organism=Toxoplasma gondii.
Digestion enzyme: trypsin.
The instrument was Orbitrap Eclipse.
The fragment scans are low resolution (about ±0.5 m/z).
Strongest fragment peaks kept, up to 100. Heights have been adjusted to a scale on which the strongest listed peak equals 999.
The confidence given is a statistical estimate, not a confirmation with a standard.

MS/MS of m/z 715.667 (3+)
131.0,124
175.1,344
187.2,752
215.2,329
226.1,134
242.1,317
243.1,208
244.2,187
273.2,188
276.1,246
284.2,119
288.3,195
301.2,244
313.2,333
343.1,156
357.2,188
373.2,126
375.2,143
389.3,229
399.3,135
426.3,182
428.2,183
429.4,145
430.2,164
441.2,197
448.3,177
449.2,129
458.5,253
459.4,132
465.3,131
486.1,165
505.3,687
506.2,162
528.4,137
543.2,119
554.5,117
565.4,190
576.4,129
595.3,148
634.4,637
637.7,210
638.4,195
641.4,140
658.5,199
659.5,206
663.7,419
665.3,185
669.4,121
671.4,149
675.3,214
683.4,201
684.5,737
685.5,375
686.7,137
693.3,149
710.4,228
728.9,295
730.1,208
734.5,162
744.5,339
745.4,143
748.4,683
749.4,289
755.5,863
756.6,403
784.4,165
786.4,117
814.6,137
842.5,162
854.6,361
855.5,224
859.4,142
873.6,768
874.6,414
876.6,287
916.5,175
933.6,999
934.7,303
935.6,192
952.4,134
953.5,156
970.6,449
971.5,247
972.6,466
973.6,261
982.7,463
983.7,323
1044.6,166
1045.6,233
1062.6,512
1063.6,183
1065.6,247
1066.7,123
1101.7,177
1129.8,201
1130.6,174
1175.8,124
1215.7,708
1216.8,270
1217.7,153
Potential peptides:
#1 LQALQDDGELEGQNEGC(cam)LR | 0.99
Calculated mass: 2143.9804 Da
Share of listed intensity explained: 30%
Backbone bonds with an ion: 16 of 18
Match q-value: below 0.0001
From protein: Uncharacterized protein (TGME49_234270, S8GEH3)
Location: 808-826
Precursor neutral mass: 2143.979 Da
Residues the ladder does not order: L1-Q2, G8-E9
Ion assignments:
175.1: y1
288.3: y2
448.3: y3
505.3: y4
634.4: y5
748.4: y6
876.6: y7
933.6: y8
1062.6: y9
1175.8: y10
242.1: b2
313.2: b3
426.3: b4
554.5: b5
669.4: b6
784.4: b7
970.6: b9
486.1: b9++
859.4: y7-NH3
952.4: y17++ or b9-H2O
506.2: y4 M+1
749.4: y6 M+1
934.7: y8 M+1
971.5: b9 M+1
1063.6: y9 M+1